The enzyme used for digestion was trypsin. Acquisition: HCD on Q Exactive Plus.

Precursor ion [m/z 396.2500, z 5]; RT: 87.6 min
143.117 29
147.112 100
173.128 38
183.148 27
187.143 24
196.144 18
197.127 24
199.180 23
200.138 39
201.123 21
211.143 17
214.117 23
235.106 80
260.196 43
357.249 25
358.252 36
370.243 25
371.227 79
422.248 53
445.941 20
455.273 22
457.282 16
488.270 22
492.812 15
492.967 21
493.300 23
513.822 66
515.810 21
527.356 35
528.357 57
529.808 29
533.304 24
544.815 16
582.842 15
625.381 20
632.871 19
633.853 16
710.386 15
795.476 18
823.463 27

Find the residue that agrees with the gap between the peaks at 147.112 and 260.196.
Gap: 113.084 | Match: leucine or isoleucine (L/I) | Residue mass: 113.084

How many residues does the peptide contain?
Number of residues: 17.

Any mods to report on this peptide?
No, there is none to report.

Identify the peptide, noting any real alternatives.
AKVNIKPLEDRVLIQIK [confident]

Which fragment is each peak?
- y1, 147.112
- b2, 200.138
- y2, 260.196
- y6 2+, 357.249
- y3-H2O, 370.243
- y3-NH3, 371.227
- b11 3+, 422.248
- b12 3+, 455.273
- y8 2+, 492.812
- b13 3+, 492.967
- b13 3+ isotope, 493.300
- b11 2+, 632.871

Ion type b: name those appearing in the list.
b2, b11, b12 and b13.

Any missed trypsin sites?
The enzyme failed to cut after K2 and R11, giving a count of 2.

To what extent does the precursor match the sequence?
Since the calculated m/z is 396.2502, the error works out to -0.5 ppm.